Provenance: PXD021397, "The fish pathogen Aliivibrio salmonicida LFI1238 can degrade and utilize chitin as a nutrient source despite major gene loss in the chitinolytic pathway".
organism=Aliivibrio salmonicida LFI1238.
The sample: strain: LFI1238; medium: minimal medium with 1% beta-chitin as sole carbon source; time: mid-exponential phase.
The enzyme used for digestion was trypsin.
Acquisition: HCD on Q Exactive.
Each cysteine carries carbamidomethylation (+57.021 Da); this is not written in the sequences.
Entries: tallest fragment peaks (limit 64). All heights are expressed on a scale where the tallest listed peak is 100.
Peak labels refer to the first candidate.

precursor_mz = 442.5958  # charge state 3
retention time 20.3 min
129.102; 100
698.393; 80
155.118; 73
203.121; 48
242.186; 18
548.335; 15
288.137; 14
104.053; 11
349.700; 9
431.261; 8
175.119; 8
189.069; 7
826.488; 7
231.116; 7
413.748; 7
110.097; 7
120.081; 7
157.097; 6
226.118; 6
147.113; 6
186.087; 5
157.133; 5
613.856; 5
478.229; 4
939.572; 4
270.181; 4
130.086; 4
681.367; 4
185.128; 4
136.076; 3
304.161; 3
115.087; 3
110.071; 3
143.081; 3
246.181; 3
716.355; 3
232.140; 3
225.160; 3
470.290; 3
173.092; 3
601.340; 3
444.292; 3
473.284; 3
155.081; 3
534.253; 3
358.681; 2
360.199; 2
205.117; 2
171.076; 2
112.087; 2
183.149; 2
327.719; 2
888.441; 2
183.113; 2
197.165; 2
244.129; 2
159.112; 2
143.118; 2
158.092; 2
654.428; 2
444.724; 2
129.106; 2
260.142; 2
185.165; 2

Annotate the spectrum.
104.053 (imm. M) | 112.087 (imm. R-NH3) | 129.102 (GV-CO internal) | 157.097 (GV internal) | 158.092 (y1-NH3) | 175.119 (y1) | 186.087 (QG internal) | 189.069 (MG internal) | 203.121 (a2) | 226.118 (PQ internal) | 231.116 (b2) | 232.140 (y2) | 242.186 (LK internal) | 260.142 (a3) | 270.181 (GVL internal) | 288.137 (b3) | 349.700 (y6^2) | 360.199 (y3) | 413.748 (y7^2) | 470.290 (y8^2) | 473.284 (y4) | 548.335 (y10^2) | 601.340 (y5) | 613.856 (y11^2) | 681.367 (y6-NH3) | 698.393 (y6) | 826.488 (y7) | 939.572 (y8)

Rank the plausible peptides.
VMGVLKPQIQGR
Assignment confidence: almost certain

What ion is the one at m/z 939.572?
The ion y8 accounts for m/z 939.572: the last 8 residues (LKPQIQGR), charge 1+.

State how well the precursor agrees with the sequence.
The theoretical m/z is 442.5956, which gives an error of +0.5 ppm.

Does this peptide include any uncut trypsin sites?
Count: 0.